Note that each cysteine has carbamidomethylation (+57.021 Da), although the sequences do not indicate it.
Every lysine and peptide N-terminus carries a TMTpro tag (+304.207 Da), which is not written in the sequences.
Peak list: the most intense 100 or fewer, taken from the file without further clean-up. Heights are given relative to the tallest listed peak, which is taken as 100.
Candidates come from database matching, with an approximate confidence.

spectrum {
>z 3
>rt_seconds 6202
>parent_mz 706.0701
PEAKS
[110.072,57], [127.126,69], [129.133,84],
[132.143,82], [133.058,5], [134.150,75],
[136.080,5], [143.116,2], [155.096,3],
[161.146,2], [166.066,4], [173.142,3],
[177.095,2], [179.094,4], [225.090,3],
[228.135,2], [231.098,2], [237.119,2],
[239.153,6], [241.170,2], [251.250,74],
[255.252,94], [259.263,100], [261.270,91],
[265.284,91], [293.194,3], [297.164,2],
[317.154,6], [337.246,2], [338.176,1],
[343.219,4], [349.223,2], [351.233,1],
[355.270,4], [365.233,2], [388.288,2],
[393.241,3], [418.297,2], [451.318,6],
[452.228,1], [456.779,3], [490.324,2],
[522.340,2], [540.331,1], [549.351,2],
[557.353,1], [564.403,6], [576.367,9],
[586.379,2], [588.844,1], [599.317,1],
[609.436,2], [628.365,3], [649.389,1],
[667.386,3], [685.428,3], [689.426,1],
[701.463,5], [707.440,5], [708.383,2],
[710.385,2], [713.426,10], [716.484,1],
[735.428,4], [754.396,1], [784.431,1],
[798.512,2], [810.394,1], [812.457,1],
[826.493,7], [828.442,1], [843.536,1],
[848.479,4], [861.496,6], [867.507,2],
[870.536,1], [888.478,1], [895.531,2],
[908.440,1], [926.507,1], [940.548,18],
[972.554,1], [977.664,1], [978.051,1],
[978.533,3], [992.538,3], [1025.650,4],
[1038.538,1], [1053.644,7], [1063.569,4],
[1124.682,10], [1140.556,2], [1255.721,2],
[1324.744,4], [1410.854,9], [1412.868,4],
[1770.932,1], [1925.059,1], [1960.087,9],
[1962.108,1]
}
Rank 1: LASHLNLAMCHLK
Confidence in the match: secure
Runners-up: none
Elemental formula: C81[13C]14H160N22[15N]4O23S2
Measured neutral mass: 2115.188 Da
Fragment annotation: imm H (110.072), reporter (127.126), reporter (129.133), reporter (132.143), reporter (134.150), y3++ (351.233), b1 (418.297), y1 (451.318), y2 (564.403), b3 (576.367), b9++ (628.365), a4 (685.428), y3 (701.463), b10++ (708.383), b4 (713.426), y4 (861.496), b6 (940.548), y5 (992.538), b7 (1053.644), y6 (1063.569), b8 (1124.682), b9 (1255.721)

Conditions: Species sampled: Cricetulus griseus. Sample conditions: run type: fraction series; strain: CHO-K1 GS; material: cells; extract: tryptic peptides, high pH reversed-phase fraction; fraction: fraction 4. Proteins were subjected to digestion with trypsin. Measured on timsTOF Pro.